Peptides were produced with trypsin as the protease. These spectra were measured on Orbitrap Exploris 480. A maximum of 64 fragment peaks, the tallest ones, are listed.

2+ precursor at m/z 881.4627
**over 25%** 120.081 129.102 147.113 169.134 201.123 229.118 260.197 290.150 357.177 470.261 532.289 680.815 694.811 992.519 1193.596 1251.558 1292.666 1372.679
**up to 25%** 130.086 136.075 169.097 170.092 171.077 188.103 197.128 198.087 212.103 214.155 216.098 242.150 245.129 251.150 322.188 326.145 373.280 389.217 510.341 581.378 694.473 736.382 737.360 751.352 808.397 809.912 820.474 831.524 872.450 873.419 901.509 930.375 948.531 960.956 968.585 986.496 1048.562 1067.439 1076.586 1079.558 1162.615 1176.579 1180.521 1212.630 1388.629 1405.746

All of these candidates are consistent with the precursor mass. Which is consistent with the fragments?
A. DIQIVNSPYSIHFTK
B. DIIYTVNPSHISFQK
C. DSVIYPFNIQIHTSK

Candidate A: DIQIVNSPYSIHFTK.

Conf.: secure
Peak assignments: 120.081 imm. F | 129.102 y1-H2O | 130.086 y1-NH3 | 136.075 imm. Y | 147.113 y1 | 201.123 a2 | 214.155 int IQ-CO | 229.118 b2 | 242.150 int IQ | 251.150 int IH | 357.177 b3 | 470.261 b4 | 532.289 y4 | 872.450 precursor-H2O 2+ | 992.519 y8 | 1079.558 y9 | 1193.596 y10 | 1212.630 b11-H2O | 1292.666 y11 | 1405.746 y12